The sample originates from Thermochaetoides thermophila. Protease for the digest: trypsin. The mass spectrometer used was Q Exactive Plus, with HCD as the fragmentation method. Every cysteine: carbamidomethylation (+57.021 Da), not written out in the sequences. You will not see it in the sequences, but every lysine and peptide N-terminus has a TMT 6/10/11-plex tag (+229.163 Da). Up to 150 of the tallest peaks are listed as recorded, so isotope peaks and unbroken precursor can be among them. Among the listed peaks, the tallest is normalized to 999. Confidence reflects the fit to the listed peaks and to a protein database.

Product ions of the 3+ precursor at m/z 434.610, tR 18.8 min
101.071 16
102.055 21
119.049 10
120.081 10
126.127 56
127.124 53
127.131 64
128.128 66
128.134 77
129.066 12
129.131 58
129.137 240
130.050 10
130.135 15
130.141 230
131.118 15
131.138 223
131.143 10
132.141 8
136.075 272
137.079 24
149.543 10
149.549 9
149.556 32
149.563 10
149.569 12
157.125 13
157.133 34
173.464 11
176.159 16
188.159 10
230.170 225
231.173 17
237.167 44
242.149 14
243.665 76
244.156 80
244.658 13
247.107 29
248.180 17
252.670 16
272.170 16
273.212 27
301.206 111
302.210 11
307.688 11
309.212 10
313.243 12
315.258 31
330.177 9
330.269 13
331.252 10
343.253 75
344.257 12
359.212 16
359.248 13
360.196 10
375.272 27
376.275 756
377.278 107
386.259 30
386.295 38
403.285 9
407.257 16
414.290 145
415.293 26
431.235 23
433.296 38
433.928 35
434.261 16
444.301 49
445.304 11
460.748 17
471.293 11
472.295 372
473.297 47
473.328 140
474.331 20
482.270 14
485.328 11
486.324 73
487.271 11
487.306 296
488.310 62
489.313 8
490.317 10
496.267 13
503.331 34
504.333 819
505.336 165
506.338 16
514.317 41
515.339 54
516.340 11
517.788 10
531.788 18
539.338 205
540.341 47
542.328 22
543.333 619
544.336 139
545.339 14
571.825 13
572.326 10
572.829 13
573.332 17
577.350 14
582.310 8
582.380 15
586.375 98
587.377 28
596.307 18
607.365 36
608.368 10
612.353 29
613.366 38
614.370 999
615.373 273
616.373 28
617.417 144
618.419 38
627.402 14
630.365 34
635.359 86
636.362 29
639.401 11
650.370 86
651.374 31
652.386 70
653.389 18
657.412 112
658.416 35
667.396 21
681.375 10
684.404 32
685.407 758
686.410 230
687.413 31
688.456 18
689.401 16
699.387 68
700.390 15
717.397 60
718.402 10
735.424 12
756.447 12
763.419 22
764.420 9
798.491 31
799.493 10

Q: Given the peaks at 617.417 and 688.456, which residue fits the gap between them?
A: The interval measures 71.039 and matches alanine (A), residue mass 71.037.

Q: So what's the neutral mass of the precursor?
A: 1300.808 Da, calculated as (m/z − 1.00728) × 3.

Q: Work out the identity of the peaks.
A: y1 at 376.275; y2 at 504.333; y2^2 at 252.670; y3 at 617.417; y3^2 at 309.212; y4 at 688.456; b1 at 301.206; b2 at 414.290; b3 at 543.333; b4 at 614.370; b5 at 685.407; b6 at 798.491; y1-NH3 at 359.248; y2-H2O at 486.324; y2-NH3 at 487.306; y2-NH3^2 at 244.156; b5-H2O at 667.396; a1 at 273.212; a2 at 386.295; a3 at 515.339; a4 at 586.375; a5 at 657.412; int(IQ) at 242.149; imm. Q at 101.071; imm. E at 102.055; tag ion at 230.170; tag reporter at 126.127; tag reporter at 127.124; tag reporter at 127.131; tag reporter at 128.128; tag reporter at 128.134; tag reporter at 129.131; tag reporter at 129.137; tag reporter at 130.135; tag reporter at 130.141; tag reporter at 131.138; tag reporter at 131.143; tag reporter iso1 at 132.141; tag ion iso1 at 231.173; y2-NH3^2 iso1 at 244.658; b1 iso1 at 302.210; y1 iso1 at 377.278; b2 iso1 at 415.293; y2-NH3 iso1 at 488.310; y2-NH3 iso2 at 489.313; y2 iso1 at 505.336; y2 iso2 at 506.338; a3 iso1 at 516.340; b3 iso1 at 544.336; b3 iso2 at 545.339; a4 iso1 at 587.377; b4 iso1 at 615.373; b4 iso2 at 616.373; y3 iso1 at 618.419; a5 iso1 at 658.416; b5 iso1 at 686.410; b5 iso2 at 687.413; b6 iso1 at 799.493

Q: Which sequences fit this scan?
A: AIEAAIQK [near certain]

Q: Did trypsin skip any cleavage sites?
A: The peptide contains none.

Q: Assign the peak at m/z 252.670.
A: At m/z 252.670 the ion is y2^2, which denotes the last 2 residues (QK), charge 2+.